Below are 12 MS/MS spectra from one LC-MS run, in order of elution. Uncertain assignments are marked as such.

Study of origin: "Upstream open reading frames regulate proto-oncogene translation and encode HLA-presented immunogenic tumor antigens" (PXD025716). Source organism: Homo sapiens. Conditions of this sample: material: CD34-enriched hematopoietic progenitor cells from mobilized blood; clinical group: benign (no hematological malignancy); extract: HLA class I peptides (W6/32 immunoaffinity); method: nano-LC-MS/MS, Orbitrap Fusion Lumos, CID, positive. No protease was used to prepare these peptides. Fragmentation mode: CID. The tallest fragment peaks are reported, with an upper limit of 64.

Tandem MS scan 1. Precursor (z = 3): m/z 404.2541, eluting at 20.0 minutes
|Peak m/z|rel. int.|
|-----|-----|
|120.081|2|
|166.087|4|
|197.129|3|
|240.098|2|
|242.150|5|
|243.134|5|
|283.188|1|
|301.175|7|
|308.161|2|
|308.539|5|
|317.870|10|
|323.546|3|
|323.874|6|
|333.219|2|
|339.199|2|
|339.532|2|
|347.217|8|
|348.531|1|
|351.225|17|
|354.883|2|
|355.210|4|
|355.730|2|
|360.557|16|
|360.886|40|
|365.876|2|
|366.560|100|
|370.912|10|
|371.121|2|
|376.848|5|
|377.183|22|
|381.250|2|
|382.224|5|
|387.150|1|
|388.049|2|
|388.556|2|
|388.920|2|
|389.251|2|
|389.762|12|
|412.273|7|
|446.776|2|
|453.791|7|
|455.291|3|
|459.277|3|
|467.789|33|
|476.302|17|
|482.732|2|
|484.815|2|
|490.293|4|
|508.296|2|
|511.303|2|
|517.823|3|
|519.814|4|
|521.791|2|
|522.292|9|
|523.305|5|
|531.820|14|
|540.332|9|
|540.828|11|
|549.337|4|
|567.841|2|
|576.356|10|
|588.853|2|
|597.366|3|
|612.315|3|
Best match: RRLRQLQQL
Match confidence: 98%
Lower-ranked matches: n/a
Explained intensity: 21%
Bond coverage: 4 of 8
Measured neutral mass: 1209.740 Da
Identified fragments:
y(2)-H2O 242.15
y(2)-NH3 243.13
b(4)-NH3 2+ 283.19
b(5)-NH3 2+ 347.22
b(5) 2+ 355.73
b(6) 2+ 412.27
b(7)-NH3 2+ 467.79
b(7) 2+ 476.30
b(8)-NH3 2+ 531.82
b(8) 2+ 540.33

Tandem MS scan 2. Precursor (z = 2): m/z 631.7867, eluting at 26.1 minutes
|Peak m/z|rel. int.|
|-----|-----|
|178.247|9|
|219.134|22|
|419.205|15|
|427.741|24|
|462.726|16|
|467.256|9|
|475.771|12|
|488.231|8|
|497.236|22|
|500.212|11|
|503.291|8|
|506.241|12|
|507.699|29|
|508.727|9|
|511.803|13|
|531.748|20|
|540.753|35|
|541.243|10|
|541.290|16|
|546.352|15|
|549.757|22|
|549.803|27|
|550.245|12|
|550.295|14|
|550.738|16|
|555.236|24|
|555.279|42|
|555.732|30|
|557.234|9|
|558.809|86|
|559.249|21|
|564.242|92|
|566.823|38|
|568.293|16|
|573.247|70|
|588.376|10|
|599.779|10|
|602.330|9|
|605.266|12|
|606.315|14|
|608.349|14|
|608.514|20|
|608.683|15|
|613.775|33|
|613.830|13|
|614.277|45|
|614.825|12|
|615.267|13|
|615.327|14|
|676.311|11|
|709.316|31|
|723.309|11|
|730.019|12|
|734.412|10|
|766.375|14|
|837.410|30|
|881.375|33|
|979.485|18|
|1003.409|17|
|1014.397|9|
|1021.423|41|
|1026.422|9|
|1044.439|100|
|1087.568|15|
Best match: IQDNHDGTYTV
Match confidence: 99%
Lower-ranked matches: n/a
Explained intensity: 28%
Bond coverage: 5 of 10
Measured neutral mass: 1261.559 Da
Identified fragments:
y(2) 219.13
b(10)-H2O 2+ 564.24
b(10) 2+ 573.25
b(6) 723.31
b(8) 881.38
y(9)-H2O 1003.41
y(9) 1021.42
b(9)-H2O 1026.42
b(9) 1044.44

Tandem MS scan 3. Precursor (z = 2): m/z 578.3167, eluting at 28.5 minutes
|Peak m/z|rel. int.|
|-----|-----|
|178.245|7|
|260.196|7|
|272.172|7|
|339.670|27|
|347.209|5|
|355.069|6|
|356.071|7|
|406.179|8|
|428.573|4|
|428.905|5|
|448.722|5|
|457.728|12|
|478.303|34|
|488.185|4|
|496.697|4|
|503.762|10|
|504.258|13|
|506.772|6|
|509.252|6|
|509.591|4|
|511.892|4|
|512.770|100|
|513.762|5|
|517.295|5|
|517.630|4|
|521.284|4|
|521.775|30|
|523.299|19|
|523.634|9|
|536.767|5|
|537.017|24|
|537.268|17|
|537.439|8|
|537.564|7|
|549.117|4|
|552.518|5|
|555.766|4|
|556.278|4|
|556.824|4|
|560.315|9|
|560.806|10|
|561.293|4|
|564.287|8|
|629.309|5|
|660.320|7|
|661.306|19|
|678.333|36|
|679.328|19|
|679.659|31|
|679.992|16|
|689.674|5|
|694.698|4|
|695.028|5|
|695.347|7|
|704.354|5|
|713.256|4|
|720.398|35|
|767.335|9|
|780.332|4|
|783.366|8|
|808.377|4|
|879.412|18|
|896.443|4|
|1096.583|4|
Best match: RRYSDFAKL
Match confidence: 90%
Lower-ranked matches: n/a
Explained intensity: 40%
Bond coverage: 3 of 8
Measured neutral mass: 1154.619 Da
Identified fragments:
y(2) 260.20
b(5) 2+ 339.67
int(FAK) 347.21
b(7) 2+ 448.72
y(4) 478.30
b(8)-H2O 2+ 503.76
b(8)-NH3 2+ 504.26
b(8) 2+ 512.77
b(5)-H2O 660.32
b(5)-NH3 661.31
b(5) 678.33
b(6)-NH3 808.38
b(7)-NH3 879.41
b(7) 896.44

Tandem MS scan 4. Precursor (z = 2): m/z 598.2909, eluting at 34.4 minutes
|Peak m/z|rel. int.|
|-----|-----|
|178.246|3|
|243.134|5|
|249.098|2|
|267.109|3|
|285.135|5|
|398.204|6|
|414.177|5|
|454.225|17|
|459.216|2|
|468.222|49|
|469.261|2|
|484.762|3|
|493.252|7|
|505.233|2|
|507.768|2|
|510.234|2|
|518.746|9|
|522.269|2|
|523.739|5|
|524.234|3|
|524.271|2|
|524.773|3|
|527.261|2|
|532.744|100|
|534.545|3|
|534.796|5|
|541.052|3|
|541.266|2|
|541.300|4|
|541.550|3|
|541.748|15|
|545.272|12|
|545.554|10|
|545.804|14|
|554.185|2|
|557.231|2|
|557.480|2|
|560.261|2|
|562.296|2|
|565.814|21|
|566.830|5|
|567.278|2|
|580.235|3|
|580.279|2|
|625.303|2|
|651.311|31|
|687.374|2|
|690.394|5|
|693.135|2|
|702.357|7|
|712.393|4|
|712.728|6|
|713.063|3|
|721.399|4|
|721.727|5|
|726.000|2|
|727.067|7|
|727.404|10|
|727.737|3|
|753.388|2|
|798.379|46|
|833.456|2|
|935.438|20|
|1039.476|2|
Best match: RYTTEFHEL
Match confidence: 99%
Lower-ranked matches: n/a
Explained intensity: 58%
Bond coverage: 6 of 8
Measured neutral mass: 1194.567 Da
Identified fragments:
y(2)-H2O 243.13
int(HE-H2O) 249.10
int(HE) 267.11
int(FH) 285.14
y(3) 398.20
int(EFH) 414.18
b(7)-H2O 2+ 459.22
b(7) 2+ 468.22
b(4) 522.27
b(8)-H2O 2+ 523.74
b(8)-NH3 2+ 524.23
y(4)-H2O 527.26
b(8) 2+ 532.74
y(4) 545.27
b(5) 651.31
b(6) 798.38
b(7) 935.44
y(8) 1039.48

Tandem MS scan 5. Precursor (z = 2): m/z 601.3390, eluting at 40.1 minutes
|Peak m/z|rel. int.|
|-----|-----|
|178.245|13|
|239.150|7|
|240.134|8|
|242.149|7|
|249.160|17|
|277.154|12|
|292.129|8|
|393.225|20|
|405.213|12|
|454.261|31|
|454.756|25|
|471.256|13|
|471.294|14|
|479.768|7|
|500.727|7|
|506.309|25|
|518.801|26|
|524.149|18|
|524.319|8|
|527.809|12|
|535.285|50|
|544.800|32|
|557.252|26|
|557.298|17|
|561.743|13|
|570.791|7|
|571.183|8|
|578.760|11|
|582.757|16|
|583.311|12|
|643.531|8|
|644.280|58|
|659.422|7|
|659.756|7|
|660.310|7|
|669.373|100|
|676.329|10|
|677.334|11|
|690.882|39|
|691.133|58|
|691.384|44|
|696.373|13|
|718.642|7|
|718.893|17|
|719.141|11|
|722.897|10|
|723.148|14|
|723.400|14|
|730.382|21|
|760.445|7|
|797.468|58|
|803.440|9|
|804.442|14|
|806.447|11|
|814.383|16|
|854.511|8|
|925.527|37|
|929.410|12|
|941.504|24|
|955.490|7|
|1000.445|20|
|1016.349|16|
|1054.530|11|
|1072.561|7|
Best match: IYQKYIARF
Match confidence: 99%
Lower-ranked matches: n/a
Explained intensity: 32%
Bond coverage: 7 of 8
Measured neutral mass: 1200.663 Da
Identified fragments:
a(2) 249.16
b(2) 277.15
y(3) 393.23
b(3) 405.21
y(7)-NH3 2+ 454.76
y(4) 506.31
b(8) 2+ 518.80
y(8) 2+ 544.80
y(5) 669.37
b(5) 696.37
y(6) 797.47
y(7) 925.53
Likely co-fragmented peptide: AEADGLSTNHW (2+, m/z 600.77): y(5) 644.28, y(7) 814.38, y(8) 929.41, y(9) 1000.45

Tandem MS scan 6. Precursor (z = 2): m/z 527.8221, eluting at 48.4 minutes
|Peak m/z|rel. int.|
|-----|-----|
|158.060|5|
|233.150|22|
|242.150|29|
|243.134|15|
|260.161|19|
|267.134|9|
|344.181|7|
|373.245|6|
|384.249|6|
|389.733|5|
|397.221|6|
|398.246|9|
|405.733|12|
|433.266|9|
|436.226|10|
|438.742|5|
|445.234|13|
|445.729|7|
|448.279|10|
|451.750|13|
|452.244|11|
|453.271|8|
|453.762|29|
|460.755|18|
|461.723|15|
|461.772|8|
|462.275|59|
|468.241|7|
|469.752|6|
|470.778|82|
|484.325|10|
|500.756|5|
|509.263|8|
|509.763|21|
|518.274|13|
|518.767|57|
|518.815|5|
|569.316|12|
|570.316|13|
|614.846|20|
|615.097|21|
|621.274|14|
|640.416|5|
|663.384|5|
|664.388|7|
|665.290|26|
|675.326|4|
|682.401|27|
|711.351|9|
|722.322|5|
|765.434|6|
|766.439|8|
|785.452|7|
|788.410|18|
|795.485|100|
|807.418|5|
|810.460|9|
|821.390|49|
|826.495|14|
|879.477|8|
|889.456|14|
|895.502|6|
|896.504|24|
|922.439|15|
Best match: IRNGQLIQL
Match confidence: 99%
Lower-ranked matches: n/a
Explained intensity: 33%
Bond coverage: 5 of 8
Measured neutral mass: 1053.630 Da
Identified fragments:
y(2)-H2O 242.15
y(2)-NH3 243.13
y(2) 260.16
y(3) 373.25
b(7)-NH3 2+ 389.73
b(7) 2+ 398.25
b(8)-H2O 2+ 453.27
b(8)-NH3 2+ 453.76
b(8) 2+ 462.28
precursor-H2O 2+ 518.82
b(5) 569.32
b(6)-H2O 664.39
b(6) 682.40
y(7) 785.45
b(7) 795.49

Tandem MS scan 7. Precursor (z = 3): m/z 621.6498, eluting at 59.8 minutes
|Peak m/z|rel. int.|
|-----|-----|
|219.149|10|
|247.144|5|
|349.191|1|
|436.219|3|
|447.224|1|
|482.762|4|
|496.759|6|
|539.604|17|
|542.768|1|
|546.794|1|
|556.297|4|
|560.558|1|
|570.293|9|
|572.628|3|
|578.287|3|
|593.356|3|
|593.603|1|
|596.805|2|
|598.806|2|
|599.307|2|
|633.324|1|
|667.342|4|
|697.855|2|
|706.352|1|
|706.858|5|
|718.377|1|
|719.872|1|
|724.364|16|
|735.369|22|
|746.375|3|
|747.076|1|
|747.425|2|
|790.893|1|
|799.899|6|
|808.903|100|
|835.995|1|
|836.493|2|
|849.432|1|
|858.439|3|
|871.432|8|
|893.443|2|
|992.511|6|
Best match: FVFGFRTHFGGGKTTGF
Match confidence: 99%
Lower-ranked matches: n/a
Explained intensity: 87%
Bond coverage: 10 of 16
Measured neutral mass: 1861.928 Da
Identified fragments:
a(2) 219.15
b(2) 247.14
y(9) 2+ 436.22
b(8) 2+ 496.76
y(15) 3+ 539.60
b(9) 2+ 570.29
y(16) 3+ 572.63
b(10) 2+ 598.81
b(10) 2+ iso1 599.31
y(12) 2+ 633.32
y(7) 667.34
y(13)-H2O 2+ 697.86
y(8)-H2O 706.35
y(13) 2+ 706.86
b(13) 2+ 719.87
y(8) 724.36
y(14) 2+ 735.37
y(15)-H2O 2+ 799.90
y(15) 2+ 808.90
b(16) 2+ 849.43
y(16) 2+ 858.44
y(9) 871.43
b(8) 992.51

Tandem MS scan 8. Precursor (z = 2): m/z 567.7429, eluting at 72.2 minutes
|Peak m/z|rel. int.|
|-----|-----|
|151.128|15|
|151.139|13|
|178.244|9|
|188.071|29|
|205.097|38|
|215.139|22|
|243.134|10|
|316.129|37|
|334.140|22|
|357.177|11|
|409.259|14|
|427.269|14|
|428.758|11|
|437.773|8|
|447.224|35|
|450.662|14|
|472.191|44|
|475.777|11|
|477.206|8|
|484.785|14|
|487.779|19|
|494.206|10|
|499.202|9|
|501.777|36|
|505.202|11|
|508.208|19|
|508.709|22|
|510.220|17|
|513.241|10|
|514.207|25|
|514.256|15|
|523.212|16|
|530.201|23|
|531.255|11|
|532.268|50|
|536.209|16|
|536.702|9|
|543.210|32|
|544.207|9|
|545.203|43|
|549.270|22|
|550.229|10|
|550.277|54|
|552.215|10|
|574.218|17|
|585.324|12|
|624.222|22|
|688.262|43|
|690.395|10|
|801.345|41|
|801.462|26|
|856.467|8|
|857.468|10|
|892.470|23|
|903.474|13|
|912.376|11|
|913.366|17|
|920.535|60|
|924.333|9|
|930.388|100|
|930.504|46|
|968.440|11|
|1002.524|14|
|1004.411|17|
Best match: EEPSMNLEW
Match confidence: 99%
Lower-ranked matches: n/a
Explained intensity: 27%
Bond coverage: 4 of 8
Measured neutral mass: 1133.471 Da
Identified fragments:
y(1) 205.10
y(2)-H2O 316.13
y(2) 334.14
int(NLE) 357.18
y(3) 447.22
b(5) 574.22
b(6) 688.26
b(7) 801.35
b(8)-H2O 912.38
b(8)-NH3 913.37
b(8) 930.39

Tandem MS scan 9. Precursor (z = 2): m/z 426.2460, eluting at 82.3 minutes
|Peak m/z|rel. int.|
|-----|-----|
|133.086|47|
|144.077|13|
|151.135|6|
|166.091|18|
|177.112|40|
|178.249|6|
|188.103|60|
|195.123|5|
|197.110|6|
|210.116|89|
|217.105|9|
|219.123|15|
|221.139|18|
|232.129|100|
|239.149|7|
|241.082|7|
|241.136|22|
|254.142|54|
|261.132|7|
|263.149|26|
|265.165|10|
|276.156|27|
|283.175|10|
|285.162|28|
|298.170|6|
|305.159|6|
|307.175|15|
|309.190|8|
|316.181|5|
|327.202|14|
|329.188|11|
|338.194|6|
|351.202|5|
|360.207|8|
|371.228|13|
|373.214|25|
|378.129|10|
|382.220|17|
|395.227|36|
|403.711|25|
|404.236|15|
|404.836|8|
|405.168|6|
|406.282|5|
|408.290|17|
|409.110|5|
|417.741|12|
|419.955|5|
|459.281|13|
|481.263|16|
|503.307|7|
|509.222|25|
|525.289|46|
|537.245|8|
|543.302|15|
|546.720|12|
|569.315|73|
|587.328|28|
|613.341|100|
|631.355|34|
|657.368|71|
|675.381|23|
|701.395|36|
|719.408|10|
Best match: unassigned
Measured neutral mass: 850.477 Da

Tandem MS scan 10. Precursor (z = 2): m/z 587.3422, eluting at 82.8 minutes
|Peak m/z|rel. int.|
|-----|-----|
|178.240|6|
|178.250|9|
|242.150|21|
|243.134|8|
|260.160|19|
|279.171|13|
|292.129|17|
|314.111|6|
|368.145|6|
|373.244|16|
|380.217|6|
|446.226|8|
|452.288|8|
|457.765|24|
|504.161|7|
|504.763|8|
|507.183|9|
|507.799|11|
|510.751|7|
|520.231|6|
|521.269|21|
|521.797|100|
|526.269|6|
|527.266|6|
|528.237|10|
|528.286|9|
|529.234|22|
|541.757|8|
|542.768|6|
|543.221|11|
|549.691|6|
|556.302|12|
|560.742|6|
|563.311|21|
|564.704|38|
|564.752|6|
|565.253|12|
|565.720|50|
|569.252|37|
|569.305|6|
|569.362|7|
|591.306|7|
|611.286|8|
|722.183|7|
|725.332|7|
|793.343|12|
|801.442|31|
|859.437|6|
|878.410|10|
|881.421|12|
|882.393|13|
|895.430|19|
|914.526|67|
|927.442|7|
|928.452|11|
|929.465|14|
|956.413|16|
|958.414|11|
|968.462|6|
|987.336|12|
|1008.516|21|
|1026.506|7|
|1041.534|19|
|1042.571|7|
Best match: TRFWPIIQI
Match confidence: 98%
Lower-ranked matches: n/a
Explained intensity: 34%
Bond coverage: 4 of 8
Measured neutral mass: 1172.670 Da
Identified fragments:
y(2)-H2O 242.15
y(2)-NH3 243.13
y(2) 260.16
y(3) 373.24
int(PIIQ) 452.29
b(7) 2+ 457.77
b(8) 2+ 521.80
a(4) 563.31
b(4) 591.31
b(6) 801.44
b(7) 914.53

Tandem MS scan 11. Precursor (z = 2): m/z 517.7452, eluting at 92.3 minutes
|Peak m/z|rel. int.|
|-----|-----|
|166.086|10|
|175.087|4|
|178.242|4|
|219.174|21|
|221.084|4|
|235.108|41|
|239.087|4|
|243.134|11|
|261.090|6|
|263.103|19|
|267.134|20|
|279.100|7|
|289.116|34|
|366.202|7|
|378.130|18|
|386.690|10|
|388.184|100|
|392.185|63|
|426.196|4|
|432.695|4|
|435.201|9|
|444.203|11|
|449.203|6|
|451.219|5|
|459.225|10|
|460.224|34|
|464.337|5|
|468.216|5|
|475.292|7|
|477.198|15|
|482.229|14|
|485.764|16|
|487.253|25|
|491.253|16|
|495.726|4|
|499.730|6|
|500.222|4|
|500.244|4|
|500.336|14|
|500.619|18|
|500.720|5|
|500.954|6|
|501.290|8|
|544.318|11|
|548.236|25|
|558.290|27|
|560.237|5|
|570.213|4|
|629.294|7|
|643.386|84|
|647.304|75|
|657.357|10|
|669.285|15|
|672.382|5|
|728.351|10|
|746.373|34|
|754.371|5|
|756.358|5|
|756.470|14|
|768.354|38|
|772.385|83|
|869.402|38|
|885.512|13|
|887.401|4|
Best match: none found
Measured neutral mass: 1033.476 Da
Seems to contain ions of: VLMSLVIEM (2+, m/z 517.78): y(2) 279.10, y(3) 392.19, y(4) 491.25, b(5) 544.32, b(6) 643.39, b(7) 756.47, b(8) 885.51

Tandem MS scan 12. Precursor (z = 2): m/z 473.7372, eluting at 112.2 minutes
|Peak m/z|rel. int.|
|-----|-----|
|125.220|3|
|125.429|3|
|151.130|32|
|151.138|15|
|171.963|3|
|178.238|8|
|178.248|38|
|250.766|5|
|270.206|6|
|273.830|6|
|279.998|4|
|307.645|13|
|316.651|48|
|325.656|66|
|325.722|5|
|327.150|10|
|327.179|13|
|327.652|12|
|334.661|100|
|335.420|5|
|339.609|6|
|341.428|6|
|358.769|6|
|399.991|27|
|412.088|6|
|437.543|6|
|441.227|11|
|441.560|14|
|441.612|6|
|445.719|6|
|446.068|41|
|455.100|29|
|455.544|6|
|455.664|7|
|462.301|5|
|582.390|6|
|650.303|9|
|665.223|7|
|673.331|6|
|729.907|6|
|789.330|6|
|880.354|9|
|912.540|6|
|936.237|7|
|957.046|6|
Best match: unknown
Measured neutral mass: 945.460 Da